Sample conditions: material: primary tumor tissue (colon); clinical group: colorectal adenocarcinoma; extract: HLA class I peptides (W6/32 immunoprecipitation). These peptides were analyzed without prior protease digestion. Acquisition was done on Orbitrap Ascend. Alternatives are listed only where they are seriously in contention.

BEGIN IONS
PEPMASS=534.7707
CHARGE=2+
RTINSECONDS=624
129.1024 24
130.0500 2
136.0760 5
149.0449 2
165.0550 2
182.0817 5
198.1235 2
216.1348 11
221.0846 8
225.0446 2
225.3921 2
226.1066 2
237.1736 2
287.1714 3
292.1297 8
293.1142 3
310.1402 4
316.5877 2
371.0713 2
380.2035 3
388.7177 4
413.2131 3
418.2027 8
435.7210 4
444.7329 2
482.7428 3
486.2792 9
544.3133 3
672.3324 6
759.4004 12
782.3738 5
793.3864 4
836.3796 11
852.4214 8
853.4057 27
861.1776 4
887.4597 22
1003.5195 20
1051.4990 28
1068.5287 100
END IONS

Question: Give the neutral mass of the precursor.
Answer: 1067.527 Da, found by subtracting 1.00728 from the m/z and multiplying the difference by 2.

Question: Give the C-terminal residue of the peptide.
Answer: Tyrosine, symbol Y.

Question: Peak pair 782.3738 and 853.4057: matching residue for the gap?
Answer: Observed 71.0319, residue mass 71.0371, matched to alanine (A).

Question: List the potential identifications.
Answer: SKAKESQQY
Certainty: 99%
Alternatives: -

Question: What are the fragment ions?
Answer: 136.0760 -> imm(Y), 182.0817 -> y1, 198.1235 -> b2-H2O, 216.1348 -> b2, 287.1714 -> b3, 292.1297 -> y2-H2O, 293.1142 -> y2-NH3, 310.1402 -> y2, 380.2035 -> b7^2, 418.2027 -> y7-H2O^2, 435.7210 -> b8-NH3^2, 482.7428 -> y8-NH3^2, 544.3133 -> b5, 759.4004 -> b7, 782.3738 -> y6, 836.3796 -> y7-NH3, 853.4057 -> y7, 887.4597 -> b8, 1068.5287 -> precursor

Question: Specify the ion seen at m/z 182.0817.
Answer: m/z 182.0817 = y1; the last residue (Y), charge 1+.

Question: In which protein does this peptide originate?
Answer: Inactive tyrosine-protein kinase PEAK1 (PEAK1, Q9H792), residues 1363 to 1371.

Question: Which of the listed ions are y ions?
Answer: y1, y2, y6 and y7.

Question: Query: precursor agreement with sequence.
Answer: The m/z should be 534.7696 in theory, so the error is +2.0 ppm.